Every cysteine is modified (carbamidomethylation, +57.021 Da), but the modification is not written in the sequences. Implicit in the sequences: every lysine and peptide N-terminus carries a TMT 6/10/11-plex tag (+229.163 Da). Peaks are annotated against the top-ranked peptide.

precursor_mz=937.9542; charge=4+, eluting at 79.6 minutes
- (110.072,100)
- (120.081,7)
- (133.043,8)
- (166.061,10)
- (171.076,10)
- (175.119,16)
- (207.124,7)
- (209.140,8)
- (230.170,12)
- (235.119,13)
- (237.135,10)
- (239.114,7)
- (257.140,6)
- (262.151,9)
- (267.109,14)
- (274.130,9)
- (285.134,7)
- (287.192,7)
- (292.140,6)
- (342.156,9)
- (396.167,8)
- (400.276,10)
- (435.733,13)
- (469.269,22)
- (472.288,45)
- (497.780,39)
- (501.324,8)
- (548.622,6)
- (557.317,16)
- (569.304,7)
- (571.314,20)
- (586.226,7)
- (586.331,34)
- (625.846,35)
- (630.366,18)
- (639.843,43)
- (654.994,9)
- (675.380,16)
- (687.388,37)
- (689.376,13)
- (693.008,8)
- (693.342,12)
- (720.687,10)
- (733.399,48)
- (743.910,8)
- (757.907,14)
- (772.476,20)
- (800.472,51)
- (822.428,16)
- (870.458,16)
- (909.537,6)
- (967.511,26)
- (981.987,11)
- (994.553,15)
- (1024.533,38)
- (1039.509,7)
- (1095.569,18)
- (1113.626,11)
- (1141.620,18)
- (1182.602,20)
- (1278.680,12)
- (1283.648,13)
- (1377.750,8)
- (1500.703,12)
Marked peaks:
y1 +R 175.119
y2 +S 262.151
y4 +PL 472.288
y5 +N 586.331
y6 +F 733.399
y7 +H 870.458
y7(2+) 435.733
y8 +P 967.511
y9 +G 1024.533
y10 +A 1095.569
y11 +S 1182.602
y12 +T 1283.648
y14 +GC 1500.703
b1 +G 287.192
b2 +L 400.276
b3 +T 501.324
b4 +E 630.366
b5 +G 687.388
b6 +L 800.472
b7(2+) +H 469.269
b8 +G 994.553
b8(2+) 497.780
b9 +F 1141.620
b9(2+) 571.314
b10 +H 1278.680
b10(2+) 639.843
b11 +V 1377.750
b11(2+) 689.376
b12(2+) +H 757.907
b13(2+) +E 822.428
b13(3+) 548.622
b16(2+) +FGD 981.987
b16(3+) 654.994
b17(3+) +N 693.008
y5-NH3 569.304
a6 772.476
a9 1113.626
PH-CO internal 207.124
HV-CO internal 209.140
PH internal 235.119
HV internal 237.135
HE-CO internal 239.114
FH-CO internal 257.140
HE internal 267.109
FH internal 285.134
GPH internal 292.140
HGF internal 342.156
imm H 110.072
imm F 120.081
imm C(cam) 133.043
tag ion 230.170
b17(3+) isotope 693.342
Call: GLTEGLHGFHVHEFGDNTAGCTSAGPHFNPLSR
Est. probability: 0.99
Modifications: only the fixed ones | Elemental formula: C161[13C]4H243N48[15N]O50S | Intensity explained: 87% | Bond coverage: 27 of 32 | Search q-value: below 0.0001 | Protein match: Superoxide dismutase [Cu-Zn] (SOD1, P00441) | Residues: 38-70 | Measured neutral mass: 3747.788 Da | Residues whose order the peaks leave open: F14-D16, T18-A19, G20-C21, P30-L31

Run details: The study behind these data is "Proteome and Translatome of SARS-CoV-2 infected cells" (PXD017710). The biological source of the sample is Homo sapiens. The digestion used trypsin. Instrument: Q Exactive HF (fragmentation by HCD).